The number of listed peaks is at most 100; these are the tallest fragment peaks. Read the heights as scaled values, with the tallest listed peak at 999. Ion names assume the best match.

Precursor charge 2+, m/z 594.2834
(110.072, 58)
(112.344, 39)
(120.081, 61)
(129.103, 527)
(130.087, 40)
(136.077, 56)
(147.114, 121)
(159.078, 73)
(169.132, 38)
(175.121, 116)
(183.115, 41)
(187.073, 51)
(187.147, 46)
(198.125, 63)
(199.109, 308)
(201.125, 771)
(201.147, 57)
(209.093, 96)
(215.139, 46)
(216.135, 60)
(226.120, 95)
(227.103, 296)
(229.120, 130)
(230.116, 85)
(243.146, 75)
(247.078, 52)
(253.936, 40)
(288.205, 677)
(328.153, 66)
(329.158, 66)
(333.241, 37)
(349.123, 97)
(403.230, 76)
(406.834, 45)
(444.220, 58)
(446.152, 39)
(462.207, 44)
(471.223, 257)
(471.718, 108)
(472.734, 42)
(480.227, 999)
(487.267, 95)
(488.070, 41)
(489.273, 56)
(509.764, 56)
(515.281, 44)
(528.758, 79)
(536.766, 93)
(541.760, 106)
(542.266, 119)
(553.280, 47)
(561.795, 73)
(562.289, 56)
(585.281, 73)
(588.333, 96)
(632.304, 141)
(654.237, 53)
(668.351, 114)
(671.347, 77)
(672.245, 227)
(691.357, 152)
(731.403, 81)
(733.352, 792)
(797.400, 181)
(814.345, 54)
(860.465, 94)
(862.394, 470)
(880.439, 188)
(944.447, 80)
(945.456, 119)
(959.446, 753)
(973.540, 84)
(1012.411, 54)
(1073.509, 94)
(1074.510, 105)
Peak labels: 175.121 [y1] | 288.205 [y2] | 403.230 [y3] | 632.304 [y5] | 733.352 [y6] | 862.394 [y7] | 959.446 [y8] | 480.227 [y8(2+)] | 536.766 [y9(2+)] | 229.120 [b2] | 471.223 [y8-18(2+)] | 471.718 [y8-17(2+)] | 201.125 [a2] | 585.281 [parent-18(2+)] | 199.109 [int. PE-28] | 209.093 [int. PE-18] | 227.103 [int. PE] | 328.153 [int. PET] | 446.152 [int. TNDD] | 672.245 [int. PETNDD]
Best candidate: DIPETNDDIR
Confidence in the match: 99%
Elemental formula: C48H78N14O21
Calculated mass: 1186.5466 Da
Share of listed intensity explained: 59%
Protein match: Hydroxylamine reductase (hcp, A0A4P6I3Q1)
Position in protein: 130-139
Measured neutral mass: 1186.552 Da
Order not shown by the fragments: N6-D7

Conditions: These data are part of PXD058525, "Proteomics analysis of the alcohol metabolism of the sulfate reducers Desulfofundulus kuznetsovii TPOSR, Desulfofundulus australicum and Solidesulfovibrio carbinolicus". Conditions of this sample: material: cells; genotype: wild type; treatment: electron donor: methanol; dose: 20 mM; medium: sulfate basal medium with cobalt and vitamin B12; time: mid-exponential phase. The proteins had been digested by trypsin. The measurements used Orbitrap Exploris 480 as the mass spectrometer and HCD for fragmentation.